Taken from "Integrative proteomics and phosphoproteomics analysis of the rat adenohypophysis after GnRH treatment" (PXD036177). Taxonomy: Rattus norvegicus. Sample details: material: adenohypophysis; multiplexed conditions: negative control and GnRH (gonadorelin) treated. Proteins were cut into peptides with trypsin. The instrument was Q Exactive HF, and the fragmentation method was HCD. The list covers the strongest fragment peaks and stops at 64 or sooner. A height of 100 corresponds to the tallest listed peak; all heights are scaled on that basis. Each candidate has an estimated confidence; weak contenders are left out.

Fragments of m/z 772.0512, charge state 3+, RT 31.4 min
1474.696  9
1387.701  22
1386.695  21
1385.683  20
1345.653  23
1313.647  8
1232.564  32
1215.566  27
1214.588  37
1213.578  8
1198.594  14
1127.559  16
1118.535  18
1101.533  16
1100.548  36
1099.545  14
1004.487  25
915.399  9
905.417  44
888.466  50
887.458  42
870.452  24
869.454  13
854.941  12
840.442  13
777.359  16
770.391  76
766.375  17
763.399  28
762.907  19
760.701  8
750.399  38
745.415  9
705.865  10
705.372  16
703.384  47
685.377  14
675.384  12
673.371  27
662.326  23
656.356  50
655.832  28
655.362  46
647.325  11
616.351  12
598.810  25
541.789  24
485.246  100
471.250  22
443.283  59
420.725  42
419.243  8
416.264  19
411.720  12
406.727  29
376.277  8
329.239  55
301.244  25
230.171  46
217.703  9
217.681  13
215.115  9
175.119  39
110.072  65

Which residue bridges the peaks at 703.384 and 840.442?
Subtraction gives 137.058, which matches the residue mass of histidine (H) (137.059).

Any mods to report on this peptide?
Yes; a TMT 6/10/11-plex tag on the N-terminus.

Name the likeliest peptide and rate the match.
[TMT6plex]-GEISSHELNNVQDNEMLR - 99%

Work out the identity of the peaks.
485.246 (b7 2+); 110.072 (imm(H)); 703.384 (b5); 230.171 (whole tag); 905.417 (y7); 420.725 (b6 2+); 175.119 (y1); 1232.564 (y10); 655.832 (b10 2+); 1004.487 (y8); 598.810 (b9 2+); 541.789 (b8 2+); 662.326 (y5); 1345.653 (y11); 1118.535 (y9); 766.375 (parent-NH3 3+); 705.372 (b11 2+); 777.359 (y6); 685.377 (b5-H2O); 840.442 (b6); 411.720 (b6-H2O 2+); 616.351 (b4); 675.384 (a5); 647.325 (b10-NH3 2+); 1474.696 (y12); 419.243 (y3)

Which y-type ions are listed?
y1, y3, y5, y6, y7, y8, y9, y10, y11 and y12.